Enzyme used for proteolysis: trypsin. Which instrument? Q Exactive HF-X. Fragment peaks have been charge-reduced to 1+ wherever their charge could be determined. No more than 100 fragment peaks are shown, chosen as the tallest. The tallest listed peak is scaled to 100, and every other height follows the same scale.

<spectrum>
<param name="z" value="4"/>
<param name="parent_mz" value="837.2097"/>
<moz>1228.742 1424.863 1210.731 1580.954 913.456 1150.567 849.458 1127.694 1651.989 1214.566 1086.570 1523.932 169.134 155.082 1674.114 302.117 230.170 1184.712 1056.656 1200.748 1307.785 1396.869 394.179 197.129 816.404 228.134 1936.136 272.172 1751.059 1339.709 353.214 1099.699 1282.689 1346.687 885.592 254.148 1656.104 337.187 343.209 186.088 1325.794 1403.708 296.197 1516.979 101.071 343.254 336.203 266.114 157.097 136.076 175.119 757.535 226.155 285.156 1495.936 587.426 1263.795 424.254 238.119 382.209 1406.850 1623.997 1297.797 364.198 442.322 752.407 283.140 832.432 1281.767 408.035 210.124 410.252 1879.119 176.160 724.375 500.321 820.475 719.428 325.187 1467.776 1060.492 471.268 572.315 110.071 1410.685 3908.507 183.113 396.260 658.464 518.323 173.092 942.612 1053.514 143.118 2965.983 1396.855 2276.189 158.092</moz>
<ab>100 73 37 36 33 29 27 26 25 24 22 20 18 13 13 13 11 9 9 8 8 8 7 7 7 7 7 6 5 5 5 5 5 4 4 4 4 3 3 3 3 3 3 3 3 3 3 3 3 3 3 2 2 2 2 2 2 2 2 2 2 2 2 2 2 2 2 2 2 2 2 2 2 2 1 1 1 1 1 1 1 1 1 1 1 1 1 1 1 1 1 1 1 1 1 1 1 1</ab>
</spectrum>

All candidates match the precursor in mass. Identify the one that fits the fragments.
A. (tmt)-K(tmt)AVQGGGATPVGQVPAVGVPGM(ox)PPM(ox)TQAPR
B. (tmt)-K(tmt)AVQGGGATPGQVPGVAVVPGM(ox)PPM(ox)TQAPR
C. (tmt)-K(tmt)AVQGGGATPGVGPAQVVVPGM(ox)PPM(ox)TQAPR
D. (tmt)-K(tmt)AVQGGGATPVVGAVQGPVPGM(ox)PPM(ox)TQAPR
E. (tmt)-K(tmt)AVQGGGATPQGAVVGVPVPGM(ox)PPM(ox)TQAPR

The peptide is (tmt)-K(tmt)AVQGGGATPVVGAVQGPVPGM(ox)PPM(ox)TQAPR (D).

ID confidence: 0.99
Peak assignments: 101.07 = immonium Q | 155.08 = internal-GP | 157.10 = internal-VG | 158.09 = y1-NH3 | 169.13 = internal-PV-CO | 173.09 = internal-AT | 175.12 = y1 | 186.09 = internal-QG | 197.13 = internal-PV | 228.13 = internal-VQ | 230.17 = tag ion | 254.15 = internal-GPV | 272.17 = y2 | 283.14 = internal-QGP | 285.16 = internal-VQG | 296.20 = internal-PVV | 302.12 = internal-PGM(ox) | 343.21 = y3 | 382.21 = internal-VQGP | 424.25 = internal-PVVGA | 471.27 = y4 | 500.32 = b6++ | 572.32 = y5 | 587.43 = b1 | 658.46 = b2 | 752.41 = y7-CH4SO | 757.54 = b3 | 816.40 = y7 | 849.46 = y8-CH4SO | 885.59 = b4 | 913.46 = y8 | 942.61 = b5 | 1053.51 = y10-CH4SO | 1056.66 = b7 | 1060.49 = y9 | 1099.70 = a8 | 1127.69 = b8 | 1150.57 = y11-CH4SO | 1200.75 = a9 | 1210.73 = b9-H2O | 1214.57 = y11 | 1228.74 = b9 | 1297.80 = a10 | 1307.79 = b10-H2O | 1325.79 = b10 | 1346.69 = y13-CH4SO | 1396.87 = a11 | 1403.71 = y14-CH4SO | 1406.85 = b11-H2O | 1410.69 = y13 | 1424.86 = b11 | 1495.94 = a12 | 1523.93 = b12 | 1580.95 = b13 | 1624.00 = a14 | 1651.99 = b14 | 1751.06 = b15 | 1879.12 = b16 | 1936.14 = b17